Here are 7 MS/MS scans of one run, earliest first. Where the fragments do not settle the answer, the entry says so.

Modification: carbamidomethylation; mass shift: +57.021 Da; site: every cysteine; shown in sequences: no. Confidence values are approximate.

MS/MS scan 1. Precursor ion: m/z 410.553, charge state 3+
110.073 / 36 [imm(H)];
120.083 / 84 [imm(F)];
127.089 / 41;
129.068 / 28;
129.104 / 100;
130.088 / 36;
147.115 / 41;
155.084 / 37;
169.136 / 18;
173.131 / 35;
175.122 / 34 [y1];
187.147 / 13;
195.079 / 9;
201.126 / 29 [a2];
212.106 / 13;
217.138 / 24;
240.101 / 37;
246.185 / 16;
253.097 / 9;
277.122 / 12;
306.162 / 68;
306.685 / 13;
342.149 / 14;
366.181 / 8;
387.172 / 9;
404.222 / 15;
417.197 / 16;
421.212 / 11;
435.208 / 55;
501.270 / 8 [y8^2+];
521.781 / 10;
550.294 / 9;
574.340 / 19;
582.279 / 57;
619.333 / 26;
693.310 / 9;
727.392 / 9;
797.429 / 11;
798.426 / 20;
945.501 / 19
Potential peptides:
1) DIKEEGVHFR - tentative, 60%
2) another sequence or form - tentative, 40%

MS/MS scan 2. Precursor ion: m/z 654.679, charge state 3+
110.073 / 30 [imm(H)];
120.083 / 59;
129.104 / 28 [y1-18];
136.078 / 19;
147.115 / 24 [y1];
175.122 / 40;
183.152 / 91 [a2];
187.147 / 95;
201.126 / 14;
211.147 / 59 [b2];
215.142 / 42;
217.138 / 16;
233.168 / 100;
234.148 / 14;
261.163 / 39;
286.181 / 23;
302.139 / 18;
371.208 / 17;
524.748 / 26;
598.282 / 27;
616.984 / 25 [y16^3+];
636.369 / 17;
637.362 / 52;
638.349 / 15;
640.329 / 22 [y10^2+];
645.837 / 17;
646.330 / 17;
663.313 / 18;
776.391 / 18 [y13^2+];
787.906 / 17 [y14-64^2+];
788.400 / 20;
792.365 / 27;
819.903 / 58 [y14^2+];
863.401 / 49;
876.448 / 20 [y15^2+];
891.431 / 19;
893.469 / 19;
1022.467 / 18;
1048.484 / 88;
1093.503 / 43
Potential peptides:
1) LPISSANPM(ox)MHEIIHQK - tentative, 45%
2) LPISSANPMM(ox)HEIIHQK - tentative, 40%

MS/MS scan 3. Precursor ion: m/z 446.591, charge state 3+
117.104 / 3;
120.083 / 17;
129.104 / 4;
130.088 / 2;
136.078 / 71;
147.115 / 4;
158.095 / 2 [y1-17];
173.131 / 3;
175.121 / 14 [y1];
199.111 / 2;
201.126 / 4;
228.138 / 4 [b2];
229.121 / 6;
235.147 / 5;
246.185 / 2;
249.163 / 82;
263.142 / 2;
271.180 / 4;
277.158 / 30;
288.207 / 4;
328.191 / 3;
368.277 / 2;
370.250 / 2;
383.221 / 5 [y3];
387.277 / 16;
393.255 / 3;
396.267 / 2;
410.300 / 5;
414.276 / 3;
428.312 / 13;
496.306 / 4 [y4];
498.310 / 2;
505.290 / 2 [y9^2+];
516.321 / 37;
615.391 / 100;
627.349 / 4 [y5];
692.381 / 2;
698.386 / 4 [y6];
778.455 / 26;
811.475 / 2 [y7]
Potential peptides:
1) VQTPTLAMIAHR - fairly confident, 90%
Modifications: none
Cleavages seen: 8 of 11
Order not shown by the fragments: V1-Q2, P4-T5, A10-H11
Probably co-isolated: LYVEVIR [z=2] - 277.16: b2, 288.21: y2, 387.28: y3, 516.32: y4, 615.39: y5, 778.46: y6

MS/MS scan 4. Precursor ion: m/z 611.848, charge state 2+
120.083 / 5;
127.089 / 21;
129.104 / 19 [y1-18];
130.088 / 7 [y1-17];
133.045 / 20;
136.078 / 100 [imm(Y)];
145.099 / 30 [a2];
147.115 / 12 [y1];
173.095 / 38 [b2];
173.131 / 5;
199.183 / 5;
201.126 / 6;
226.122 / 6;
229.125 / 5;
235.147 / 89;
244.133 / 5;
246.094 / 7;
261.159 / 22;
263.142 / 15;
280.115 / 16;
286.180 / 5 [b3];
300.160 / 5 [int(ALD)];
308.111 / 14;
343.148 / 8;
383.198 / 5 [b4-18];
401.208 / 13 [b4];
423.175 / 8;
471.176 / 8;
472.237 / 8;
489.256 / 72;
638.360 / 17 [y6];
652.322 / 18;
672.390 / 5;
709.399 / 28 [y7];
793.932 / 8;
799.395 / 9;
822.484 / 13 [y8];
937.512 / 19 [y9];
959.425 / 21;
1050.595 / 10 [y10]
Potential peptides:
1) TALDIAGATYVK - confident, 99%
Modifications: none
Cleavages seen: 6 of 11
Order not shown by the fragments: T1-A2, G7-V11
Probably co-isolated: YVCFYPMNK [z=2] - 261.16: y2, 263.14: b2, 423.18: b3, 489.26: y4, 652.32: y5, 799.40: y6, 959.43: y7

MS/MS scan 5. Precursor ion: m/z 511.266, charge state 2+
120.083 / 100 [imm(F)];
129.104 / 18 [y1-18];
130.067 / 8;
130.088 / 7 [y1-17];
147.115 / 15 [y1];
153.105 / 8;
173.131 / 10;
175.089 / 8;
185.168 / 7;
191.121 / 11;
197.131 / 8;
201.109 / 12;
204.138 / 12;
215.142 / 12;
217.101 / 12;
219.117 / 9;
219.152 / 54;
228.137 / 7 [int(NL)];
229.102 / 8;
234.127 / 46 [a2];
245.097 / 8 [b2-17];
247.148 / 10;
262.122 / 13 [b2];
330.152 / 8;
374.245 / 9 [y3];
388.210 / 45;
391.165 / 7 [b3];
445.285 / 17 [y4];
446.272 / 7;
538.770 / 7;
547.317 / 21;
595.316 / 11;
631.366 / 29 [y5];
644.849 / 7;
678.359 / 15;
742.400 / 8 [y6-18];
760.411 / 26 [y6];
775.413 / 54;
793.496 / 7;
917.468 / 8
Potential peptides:
1) NFEWANLK - confident, 99%
Modifications: none
Cleavages seen: 5 of 7
Order not shown by the fragments: N1-F2, N6-L7

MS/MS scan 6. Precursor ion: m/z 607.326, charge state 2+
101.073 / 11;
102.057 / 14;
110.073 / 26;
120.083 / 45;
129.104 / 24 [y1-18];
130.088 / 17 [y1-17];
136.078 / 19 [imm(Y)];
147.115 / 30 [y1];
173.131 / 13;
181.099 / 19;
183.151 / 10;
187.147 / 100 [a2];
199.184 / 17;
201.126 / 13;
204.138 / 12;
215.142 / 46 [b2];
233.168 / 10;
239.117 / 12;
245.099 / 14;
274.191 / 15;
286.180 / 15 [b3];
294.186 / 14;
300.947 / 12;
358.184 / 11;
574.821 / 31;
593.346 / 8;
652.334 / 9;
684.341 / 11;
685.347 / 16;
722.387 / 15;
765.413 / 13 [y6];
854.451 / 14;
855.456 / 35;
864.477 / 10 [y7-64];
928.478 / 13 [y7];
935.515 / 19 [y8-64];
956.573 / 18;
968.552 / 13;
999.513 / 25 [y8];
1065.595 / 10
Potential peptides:
1) TLAYLM(ox)NMLK - tentative, 50%
2) TLAYLMNM(ox)LK - doubtful, 35%

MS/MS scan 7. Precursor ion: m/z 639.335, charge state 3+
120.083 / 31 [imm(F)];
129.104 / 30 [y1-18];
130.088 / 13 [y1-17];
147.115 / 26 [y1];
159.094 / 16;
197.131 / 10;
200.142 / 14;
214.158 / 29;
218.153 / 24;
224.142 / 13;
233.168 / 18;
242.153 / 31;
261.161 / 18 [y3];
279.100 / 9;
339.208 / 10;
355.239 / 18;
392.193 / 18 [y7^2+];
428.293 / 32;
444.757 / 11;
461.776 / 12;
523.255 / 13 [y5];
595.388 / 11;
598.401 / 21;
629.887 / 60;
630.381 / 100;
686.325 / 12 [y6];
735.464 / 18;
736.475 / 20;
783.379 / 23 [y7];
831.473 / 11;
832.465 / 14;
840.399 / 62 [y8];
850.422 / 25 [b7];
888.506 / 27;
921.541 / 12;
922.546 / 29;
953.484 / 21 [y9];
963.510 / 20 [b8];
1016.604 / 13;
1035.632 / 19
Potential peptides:
1) IKESMFNIIGPYFDGGK - confident, 99%
Modifications: none
Cleavages seen: 8 of 16
Order not shown by the fragments: I1-N7, F13-D14

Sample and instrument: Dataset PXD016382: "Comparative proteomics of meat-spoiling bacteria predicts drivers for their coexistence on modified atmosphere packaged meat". Sample details: material: bacterial cells; medium: meat simulation medium; time: exponential growth phase. The protease used was trypsin. Which instrument and fragmentation? Q Exactive HF-X and HCD.